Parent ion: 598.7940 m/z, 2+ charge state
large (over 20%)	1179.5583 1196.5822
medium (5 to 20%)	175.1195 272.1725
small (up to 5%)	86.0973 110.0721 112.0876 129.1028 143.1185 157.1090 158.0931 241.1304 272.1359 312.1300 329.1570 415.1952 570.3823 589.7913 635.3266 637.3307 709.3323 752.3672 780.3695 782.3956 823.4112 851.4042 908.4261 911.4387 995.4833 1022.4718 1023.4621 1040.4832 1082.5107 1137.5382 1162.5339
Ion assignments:
m/z 175.1195: y1
m/z 635.3266: y6
m/z 782.3956: y7
m/z 911.4387: y8
m/z 1040.4832: y9
m/z 415.1952: b3
m/z 709.3323: b5
m/z 780.3695: b6
m/z 851.4042: b7
m/z 908.4261: b8
m/z 1022.4718: b9
m/z 157.1090: y1-H2O
m/z 158.0931: y1-NH3
m/z 272.1359: y2-NH3
m/z 329.1570: y3-NH3
m/z 1023.4621: y9-NH3
m/z 823.4112: a7
m/z 589.7913: precursor-H2O²⁺
m/z 1196.5822: precursor
m/z 112.0876: R-NH3 immonium
First choice: REEFFAAGNR
Estimated confidence: confident
Elemental formula: C52H77N17O16
Calculated mass: 1195.5734 Da
Precursor mass error: +0.0 ppm
Explained intensity: 72%
Bond coverage: 9 of 9
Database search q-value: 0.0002
Source protein: Decarbamoylnovobiocin carbamoyltransferase (novN, A0ABY3YVV6)
Neutral mass: 1195.573 Da
Order not fixed by the main ion series: none

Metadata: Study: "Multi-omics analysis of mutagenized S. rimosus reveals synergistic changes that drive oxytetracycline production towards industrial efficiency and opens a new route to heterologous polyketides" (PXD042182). Source species: Streptomyces rimosus subsp. rimosus. Peptides were produced with trypsin as the protease. The data come from Q Exactive HF. The software merged each recognised isotope cluster into one peak at charge 1.